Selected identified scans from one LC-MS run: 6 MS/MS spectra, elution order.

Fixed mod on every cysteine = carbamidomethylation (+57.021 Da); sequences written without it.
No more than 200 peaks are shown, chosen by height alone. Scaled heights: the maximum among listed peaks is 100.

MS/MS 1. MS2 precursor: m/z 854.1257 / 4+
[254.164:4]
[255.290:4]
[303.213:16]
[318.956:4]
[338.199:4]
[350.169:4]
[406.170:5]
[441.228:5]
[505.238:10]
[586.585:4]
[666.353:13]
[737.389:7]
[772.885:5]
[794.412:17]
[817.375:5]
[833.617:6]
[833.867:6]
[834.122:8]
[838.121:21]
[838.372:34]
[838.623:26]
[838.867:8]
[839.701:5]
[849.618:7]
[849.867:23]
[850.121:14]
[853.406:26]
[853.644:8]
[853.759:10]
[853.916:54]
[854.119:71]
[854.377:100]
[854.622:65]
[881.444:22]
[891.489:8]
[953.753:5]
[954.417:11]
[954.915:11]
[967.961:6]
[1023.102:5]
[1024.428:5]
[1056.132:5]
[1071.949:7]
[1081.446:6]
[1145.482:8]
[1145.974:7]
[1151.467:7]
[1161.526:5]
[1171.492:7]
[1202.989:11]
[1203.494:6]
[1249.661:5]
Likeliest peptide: M(ox)TVAHM(ox)WFDNQIHEADTTEDQSGATFDKR
Chance of being right: 0.90
Assignments:
303.213  y2
666.353  y5
737.389  y6
794.412  y7
881.444  y8
441.228  y8++
954.417  y17++
1151.467  b9
1145.482  b19++
1202.989  b20++
1071.949  b18-H2O++
838.121  prec-CH4SO++++
849.618  prec-H2O++++
849.867  prec-NH3++++
854.119  prec++++
838.372  prec-CH4SO++++ isotope
838.623  prec-CH4SO++++ 2nd isotope
838.867  prec-CH4SO++++ 3rd isotope
850.121  prec-NH3++++ isotope
854.377  prec++++ isotope
854.622  prec++++ 2nd isotope
954.915  y17++ isotope
1145.974  b19++ isotope
1203.494  b20++ isotope

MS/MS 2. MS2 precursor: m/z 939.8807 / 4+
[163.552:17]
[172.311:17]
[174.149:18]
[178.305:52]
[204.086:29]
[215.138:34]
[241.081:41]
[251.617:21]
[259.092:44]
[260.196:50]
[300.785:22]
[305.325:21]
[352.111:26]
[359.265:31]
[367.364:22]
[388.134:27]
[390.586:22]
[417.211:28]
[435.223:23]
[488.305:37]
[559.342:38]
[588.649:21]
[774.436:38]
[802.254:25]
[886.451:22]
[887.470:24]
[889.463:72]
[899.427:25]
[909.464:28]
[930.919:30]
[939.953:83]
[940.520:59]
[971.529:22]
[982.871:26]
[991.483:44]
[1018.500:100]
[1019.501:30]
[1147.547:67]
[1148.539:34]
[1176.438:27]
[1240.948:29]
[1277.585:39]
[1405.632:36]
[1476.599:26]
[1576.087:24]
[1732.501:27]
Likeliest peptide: ELGYPREEDEEEEEDDEEEEEEEDSQAEVLK
Chance of being right: 0.90
Assignments:
260.196  y2
359.265  y3
488.305  y4
559.342  y5
774.436  y7
889.463  y8
1018.500  y9
1147.547  y10
1405.632  y12
1476.599  b12
982.871  b16++
1176.438  b19++
1240.948  b20++
215.138  a2
241.081  int EE-H2O
259.092  int EE
388.134  int EEE
1019.501  y9 isotope

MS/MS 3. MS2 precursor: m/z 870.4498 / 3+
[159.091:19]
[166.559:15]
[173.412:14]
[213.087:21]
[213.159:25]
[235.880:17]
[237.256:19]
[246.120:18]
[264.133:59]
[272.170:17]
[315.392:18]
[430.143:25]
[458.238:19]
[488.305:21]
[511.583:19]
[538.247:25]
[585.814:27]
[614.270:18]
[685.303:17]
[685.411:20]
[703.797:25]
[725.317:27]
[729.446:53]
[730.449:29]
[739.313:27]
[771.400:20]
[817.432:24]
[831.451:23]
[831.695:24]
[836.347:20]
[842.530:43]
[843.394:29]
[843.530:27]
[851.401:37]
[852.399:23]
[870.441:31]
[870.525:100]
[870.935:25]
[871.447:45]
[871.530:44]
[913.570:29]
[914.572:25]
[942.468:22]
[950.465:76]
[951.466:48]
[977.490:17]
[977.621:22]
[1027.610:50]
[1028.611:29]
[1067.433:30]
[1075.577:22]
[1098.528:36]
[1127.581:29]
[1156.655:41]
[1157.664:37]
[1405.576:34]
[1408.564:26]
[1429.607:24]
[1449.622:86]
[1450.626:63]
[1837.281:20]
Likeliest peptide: VQHDLNSGVFNNQENAIIQEIVK
Chance of being right: 0.90
Assignments:
488.305  y4
729.446  y6
842.530  y7
913.570  y8
1027.610  y9
1156.655  y10
851.401  b8
950.465  b9
870.441  prec+++
730.449  y6 isotope
843.530  y7 isotope
852.399  b8 isotope
914.572  y8 isotope
951.466  b9 isotope
1028.611  y9 isotope
1157.664  y10 isotope

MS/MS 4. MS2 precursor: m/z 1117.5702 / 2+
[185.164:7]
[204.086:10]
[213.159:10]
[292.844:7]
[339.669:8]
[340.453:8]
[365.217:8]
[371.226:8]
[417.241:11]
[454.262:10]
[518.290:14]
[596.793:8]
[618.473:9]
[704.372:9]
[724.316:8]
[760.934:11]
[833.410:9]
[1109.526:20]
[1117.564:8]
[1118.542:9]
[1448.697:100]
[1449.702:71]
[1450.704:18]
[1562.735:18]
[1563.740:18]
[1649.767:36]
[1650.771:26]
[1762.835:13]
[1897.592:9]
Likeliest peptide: IVASTLSNPELFEEWTGNVK
Chance of being right: 0.99
Assignments:
417.241  y4
518.290  y5
704.372  y6
833.410  y7
1109.526  y9
1448.697  y12
1562.735  y13
1649.767  y14
1762.835  y15
213.159  b2
371.226  b4
454.262  b5-H2O
185.164  a2
1117.564  prec++
1449.702  y12 isotope
1450.704  y12 2nd isotope
1563.740  y13 isotope
1650.771  y14 isotope

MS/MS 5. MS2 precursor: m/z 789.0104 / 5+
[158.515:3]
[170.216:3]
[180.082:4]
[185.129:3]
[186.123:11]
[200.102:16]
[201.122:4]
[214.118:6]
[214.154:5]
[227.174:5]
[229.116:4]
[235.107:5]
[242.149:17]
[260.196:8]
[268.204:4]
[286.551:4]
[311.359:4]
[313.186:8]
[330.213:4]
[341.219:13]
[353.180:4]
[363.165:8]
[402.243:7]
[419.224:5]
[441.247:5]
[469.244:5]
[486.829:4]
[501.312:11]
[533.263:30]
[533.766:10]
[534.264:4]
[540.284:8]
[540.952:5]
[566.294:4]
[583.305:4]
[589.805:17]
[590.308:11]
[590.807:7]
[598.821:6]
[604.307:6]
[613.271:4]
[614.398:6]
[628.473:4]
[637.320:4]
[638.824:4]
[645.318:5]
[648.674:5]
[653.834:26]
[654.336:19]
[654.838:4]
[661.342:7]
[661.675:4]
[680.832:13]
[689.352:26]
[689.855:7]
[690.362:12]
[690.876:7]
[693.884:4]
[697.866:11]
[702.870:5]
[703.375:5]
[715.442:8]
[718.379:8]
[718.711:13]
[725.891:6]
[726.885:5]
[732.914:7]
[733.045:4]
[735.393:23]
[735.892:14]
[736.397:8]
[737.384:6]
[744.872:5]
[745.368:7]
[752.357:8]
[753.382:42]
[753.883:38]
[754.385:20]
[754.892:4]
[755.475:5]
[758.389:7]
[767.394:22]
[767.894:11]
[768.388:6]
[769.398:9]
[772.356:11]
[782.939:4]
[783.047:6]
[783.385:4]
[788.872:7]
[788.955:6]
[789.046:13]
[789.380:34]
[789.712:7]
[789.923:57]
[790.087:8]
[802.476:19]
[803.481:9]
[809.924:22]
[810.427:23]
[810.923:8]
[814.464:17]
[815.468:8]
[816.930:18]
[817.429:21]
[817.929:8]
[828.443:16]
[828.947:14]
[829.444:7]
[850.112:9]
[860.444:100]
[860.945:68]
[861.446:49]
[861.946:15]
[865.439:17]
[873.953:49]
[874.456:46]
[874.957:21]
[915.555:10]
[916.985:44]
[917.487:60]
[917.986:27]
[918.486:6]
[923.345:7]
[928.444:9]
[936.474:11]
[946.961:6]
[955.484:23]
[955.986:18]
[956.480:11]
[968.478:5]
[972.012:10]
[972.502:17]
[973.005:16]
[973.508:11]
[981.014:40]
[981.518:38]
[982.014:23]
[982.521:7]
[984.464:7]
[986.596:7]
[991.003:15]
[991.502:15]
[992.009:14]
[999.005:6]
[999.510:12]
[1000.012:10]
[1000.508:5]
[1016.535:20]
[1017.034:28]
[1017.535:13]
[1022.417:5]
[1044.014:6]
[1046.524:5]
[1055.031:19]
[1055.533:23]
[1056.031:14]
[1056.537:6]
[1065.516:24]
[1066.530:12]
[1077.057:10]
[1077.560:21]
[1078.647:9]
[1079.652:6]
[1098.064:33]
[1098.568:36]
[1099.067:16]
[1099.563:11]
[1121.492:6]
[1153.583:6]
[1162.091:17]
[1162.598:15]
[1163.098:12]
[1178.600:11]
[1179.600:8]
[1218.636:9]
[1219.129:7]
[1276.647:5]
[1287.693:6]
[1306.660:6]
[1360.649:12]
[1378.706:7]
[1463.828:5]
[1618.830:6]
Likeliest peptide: KVHEEEIAELQAQIQYAQISVEM(ox)DVTKPDLSAALK
Chance of being right: 0.99
Assignments:
260.196  y2
814.464  y8
702.870  y13++
767.394  y14++
816.930  y15++
860.444  y16++
916.985  y17++
981.014  y18++
1016.535  y19++
1098.064  y20++
1162.091  y21++
1218.636  y22++
752.357  b6
865.439  b7
936.474  b8
1065.516  b9
533.263  b9++
1178.600  b10
589.805  b10++
1306.660  b11
653.834  b11++
689.352  b12++
753.382  b13++
1618.830  b14
809.924  b14++
540.284  b14+++
873.953  b15++
955.484  b16++
637.320  b16+++
991.003  b17++
1055.031  b18++
735.393  y14-CH4SO++
758.389  y14-H2O++
828.443  y16-CH4SO++
972.012  y18-H2O++
972.502  y18-NH3++
1153.583  y21-NH3++
645.318  b11-NH3++
680.832  b12-NH3++
744.872  b13-NH3++
1046.524  b18-NH3++
185.129  int IA
200.102  int QA
201.122  int IS
214.154  int LQ-CO
229.116  int VE
235.107  int YA
242.149  int LQ
313.186  int LQA
363.165  int QYA
441.247  int LQAQ
533.766  b9++ isotope
534.264  b9++ 2nd isotope
590.308  b10++ isotope
590.807  b10++ 2nd isotope
654.336  b11++ isotope
654.838  b11++ 2nd isotope
689.855  b12++ isotope
703.375  y13++ isotope
735.892  y14-CH4SO++ isotope
736.397  y14-CH4SO++ 2nd isotope
745.368  b13-NH3++ isotope
753.883  b13++ isotope
754.385  b13++ 2nd isotope
754.892  b13++ 3rd isotope
767.894  y14++ isotope
810.427  b14++ isotope
810.923  b14++ 2nd isotope
815.468  y8 isotope
817.429  y15++ isotope
817.929  y15++ 2nd isotope
828.947  y16-CH4SO++ isotope
829.444  y16-CH4SO++ 2nd isotope
860.945  y16++ isotope
861.446  y16++ 2nd isotope
861.946  y16++ 3rd isotope
874.456  b15++ isotope
874.957  b15++ 2nd isotope
917.487  y17++ isotope
917.986  y17++ 2nd isotope
918.486  y17++ 3rd isotope
955.986  b16++ isotope
956.480  b16++ 2nd isotope
973.005  y18-NH3++ isotope
973.508  y18-NH3++ 2nd isotope
981.518  y18++ isotope
982.014  y18++ 2nd isotope
982.521  y18++ 3rd isotope
991.502  b17++ isotope
992.009  b17++ 2nd isotope
1017.034  y19++ isotope
1017.535  y19++ 2nd isotope
1055.533  b18++ isotope
1056.031  b18++ 2nd isotope
1056.537  b18++ 3rd isotope
1098.568  y20++ isotope
1099.067  y20++ 2nd isotope
1099.563  y20++ 3rd isotope
1162.598  y21++ isotope
1163.098  y21++ 2nd isotope
1179.600  b10 isotope
1219.129  y22++ isotope

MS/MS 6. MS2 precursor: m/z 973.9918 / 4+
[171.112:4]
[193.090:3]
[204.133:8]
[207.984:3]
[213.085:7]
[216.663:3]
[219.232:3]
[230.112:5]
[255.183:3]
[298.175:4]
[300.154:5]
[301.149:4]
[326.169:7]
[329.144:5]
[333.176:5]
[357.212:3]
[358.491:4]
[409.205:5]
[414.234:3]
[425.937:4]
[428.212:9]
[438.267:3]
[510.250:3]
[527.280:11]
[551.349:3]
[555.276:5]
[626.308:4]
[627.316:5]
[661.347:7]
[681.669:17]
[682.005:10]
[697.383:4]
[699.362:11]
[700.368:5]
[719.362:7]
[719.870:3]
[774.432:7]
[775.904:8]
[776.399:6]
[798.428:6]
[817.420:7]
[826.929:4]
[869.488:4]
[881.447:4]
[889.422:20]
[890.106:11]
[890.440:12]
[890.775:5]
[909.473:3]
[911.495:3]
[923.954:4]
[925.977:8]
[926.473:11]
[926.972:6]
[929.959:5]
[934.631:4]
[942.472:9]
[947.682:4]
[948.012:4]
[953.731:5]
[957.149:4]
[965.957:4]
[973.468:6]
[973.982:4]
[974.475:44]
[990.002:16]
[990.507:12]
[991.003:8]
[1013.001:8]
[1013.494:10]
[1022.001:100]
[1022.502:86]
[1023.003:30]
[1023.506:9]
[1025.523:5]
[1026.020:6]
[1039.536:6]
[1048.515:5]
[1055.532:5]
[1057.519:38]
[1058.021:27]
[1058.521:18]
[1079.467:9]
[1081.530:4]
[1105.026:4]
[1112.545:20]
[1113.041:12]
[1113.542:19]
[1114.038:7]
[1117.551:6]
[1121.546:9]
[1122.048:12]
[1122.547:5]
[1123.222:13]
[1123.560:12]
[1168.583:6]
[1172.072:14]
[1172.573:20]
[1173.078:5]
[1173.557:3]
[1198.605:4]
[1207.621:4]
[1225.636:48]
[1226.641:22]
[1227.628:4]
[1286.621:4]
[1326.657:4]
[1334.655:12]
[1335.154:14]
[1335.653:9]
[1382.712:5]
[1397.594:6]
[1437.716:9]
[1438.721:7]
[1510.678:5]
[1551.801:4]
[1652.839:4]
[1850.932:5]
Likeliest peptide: VAEQVGIDKGDIPDLTQAPSSLM(ox)ETLEQHLNTLEGK
Chance of being right: 0.99
Assignments:
204.133  y2
333.176  y3
661.347  y6
774.432  y7
911.495  y8
1039.536  y9
1168.583  y10
1382.712  y12
929.959  y16++
1022.001  y18++
681.669  y18+++
1057.519  y19++
1121.546  y20++
1172.072  y21++
1334.655  y24++
890.106  y24+++
1198.605  y33+++
171.112  b2
300.154  b3
428.212  b4
527.280  b5
697.383  b7
1112.545  b11
1225.636  b12
1437.716  b14
719.362  b14++
775.904  b15++
1850.932  b18
925.977  b18++
990.002  y18-CH4SO++
1013.001  y18-H2O++
1025.523  y19-CH4SO++
1048.515  y19-H2O++
510.250  b5-NH3
1207.621  b12-H2O
817.420  b16-H2O++
881.447  b17-H2O++
973.982  prec++++
213.085  int PD
230.112  int TQ
301.149  int DKG
326.169  int DIP
329.144  int AEQ
357.212  int IDK
414.234  int GIDK
555.276  int PDLTQ
626.308  int PDLTQA
682.005  y18+++ isotope
719.870  b14++ isotope
776.399  b15++ isotope
890.440  y24+++ isotope
890.775  y24+++ 2nd isotope
926.473  b18++ isotope
926.972  b18++ 2nd isotope
990.507  y18-CH4SO++ isotope
991.003  y18-CH4SO++ 2nd isotope
1013.494  y18-H2O++ isotope
1022.502  y18++ isotope
1023.003  y18++ 2nd isotope
1023.506  y18++ 3rd isotope
1026.020  y19-CH4SO++ isotope
1058.021  y19++ isotope
1058.521  y19++ 2nd isotope
1113.542  b11 isotope
1122.048  y20++ isotope
1122.547  y20++ 2nd isotope
1172.573  y21++ isotope
1173.078  y21++ 2nd isotope
1226.641  b12 isotope
1335.154  y24++ isotope
1335.653  y24++ 2nd isotope
1438.721  b14 isotope

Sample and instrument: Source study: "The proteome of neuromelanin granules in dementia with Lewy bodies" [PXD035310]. The sample was taken from Homo sapiens. Protease used: trypsin. Measured on Orbitrap Fusion Lumos (HCD).